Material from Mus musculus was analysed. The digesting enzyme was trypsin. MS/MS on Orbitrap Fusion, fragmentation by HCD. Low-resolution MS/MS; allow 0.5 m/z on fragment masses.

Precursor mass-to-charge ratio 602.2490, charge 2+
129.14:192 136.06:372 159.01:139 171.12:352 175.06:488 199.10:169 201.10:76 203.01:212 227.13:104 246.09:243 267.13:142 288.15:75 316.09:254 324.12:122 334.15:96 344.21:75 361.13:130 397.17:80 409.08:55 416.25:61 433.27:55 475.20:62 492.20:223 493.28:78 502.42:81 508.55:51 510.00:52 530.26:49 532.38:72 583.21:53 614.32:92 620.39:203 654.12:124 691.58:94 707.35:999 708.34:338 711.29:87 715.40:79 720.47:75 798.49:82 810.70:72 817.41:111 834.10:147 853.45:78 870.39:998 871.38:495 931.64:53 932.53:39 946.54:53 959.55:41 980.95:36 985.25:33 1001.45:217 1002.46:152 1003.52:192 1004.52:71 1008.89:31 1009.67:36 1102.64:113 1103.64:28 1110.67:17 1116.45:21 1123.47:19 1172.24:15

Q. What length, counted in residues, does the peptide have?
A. 9 residues in total.

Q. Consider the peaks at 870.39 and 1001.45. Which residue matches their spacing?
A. The spacing of 131.06 matches methionine (M), whose residue mass is 131.04.

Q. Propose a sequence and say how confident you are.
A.
#1 DSMYSQMWR - 99%

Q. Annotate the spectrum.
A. 707.35 -> y5; 870.39 -> y6; 871.38 -> y6 M+1; 175.06 -> y1 or a2; 136.06 -> Imm-Y; 708.34 -> y5 M+1; 316.09 -> b3-H2O; 492.20 -> y3; 1001.45 -> y7; 203.01 -> b2; 620.39 -> y4; 1002.46 -> y7 M+1; 159.01 -> Imm-W; 361.13 -> y2; 334.15 -> b3; 853.45 -> y6-NH3; 493.28 -> y3 M+1; 344.21 -> y2-NH3; 475.20 -> y3-NH3

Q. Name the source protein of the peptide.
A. Glutamate receptor ionotropic, delta-2 (Grid2, Q61625), residues 702 to 710.

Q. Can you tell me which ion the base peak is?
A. The peak at m/z 707.35 is assigned to y5, which represents the last 5 residues (SQMWR), charge 1+.

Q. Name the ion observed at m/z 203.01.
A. m/z 203.01: b2, the first 2 residues (DS), charge 1+.